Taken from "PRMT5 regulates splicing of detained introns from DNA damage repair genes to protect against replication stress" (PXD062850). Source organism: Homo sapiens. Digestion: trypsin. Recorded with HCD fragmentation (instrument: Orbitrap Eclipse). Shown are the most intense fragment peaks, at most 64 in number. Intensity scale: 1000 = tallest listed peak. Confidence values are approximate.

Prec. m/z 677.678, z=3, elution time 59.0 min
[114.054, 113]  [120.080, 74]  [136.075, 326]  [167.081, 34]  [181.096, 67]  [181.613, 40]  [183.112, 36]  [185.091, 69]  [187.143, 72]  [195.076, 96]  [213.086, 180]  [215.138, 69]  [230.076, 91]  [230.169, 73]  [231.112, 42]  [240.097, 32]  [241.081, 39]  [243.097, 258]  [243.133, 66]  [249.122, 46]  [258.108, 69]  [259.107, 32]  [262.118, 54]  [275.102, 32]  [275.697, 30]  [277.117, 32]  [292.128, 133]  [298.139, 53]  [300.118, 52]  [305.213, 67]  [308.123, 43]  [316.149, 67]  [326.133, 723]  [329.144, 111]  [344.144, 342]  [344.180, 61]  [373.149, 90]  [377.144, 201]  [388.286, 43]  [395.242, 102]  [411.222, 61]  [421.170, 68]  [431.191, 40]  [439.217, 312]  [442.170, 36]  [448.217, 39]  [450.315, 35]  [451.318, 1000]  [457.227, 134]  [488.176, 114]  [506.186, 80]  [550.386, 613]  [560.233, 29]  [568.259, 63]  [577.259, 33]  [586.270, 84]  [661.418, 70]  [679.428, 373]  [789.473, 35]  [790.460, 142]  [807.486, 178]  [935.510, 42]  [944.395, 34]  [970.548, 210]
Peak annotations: y1 = 451.318, y2 = 550.386, y2++ = 275.697, y3 = 679.428, y4 = 807.486, y5 = 970.548, b1 = 114.054, b2 = 243.097, b3 = 344.144, b4 = 457.227, b5 = 586.270, y3-H2O = 661.418, y4-H2O = 789.473, y4-NH3 = 790.460, y4-H2O++ = 395.242, b3-H2O = 326.133, b4-H2O = 439.217, b5-H2O = 568.259, b8-H2O = 944.395, a3 = 316.149, TL-CO internal = 187.143, TL internal = 215.138, ND internal = 230.076, QE-H2O internal = 240.097, LE internal = 243.133, EF-CO internal = 249.122, QE internal = 258.108, EF-H2O internal = 259.107, FN internal = 262.118, EF internal = 277.117, YQ internal = 292.128, NDV internal = 329.144, ETL internal = 344.180, FND internal = 377.144, YQE internal = 421.170, EFND internal = 506.186, F immonium = 120.080, Y immonium = 136.075, cleaved tag = 305.213
Matches:
1. [Acetyl]-AETLEFNDVYQEVK[TMTpro] (confidence 99%)
Mods: acetylation on the N-terminus and a TMTpro tag on K14
Monoisotopic mass: 2030.0169 Da
Explained intensity: 82%
Cleavages seen: 10 of 13
Order taken from the database: F6-V9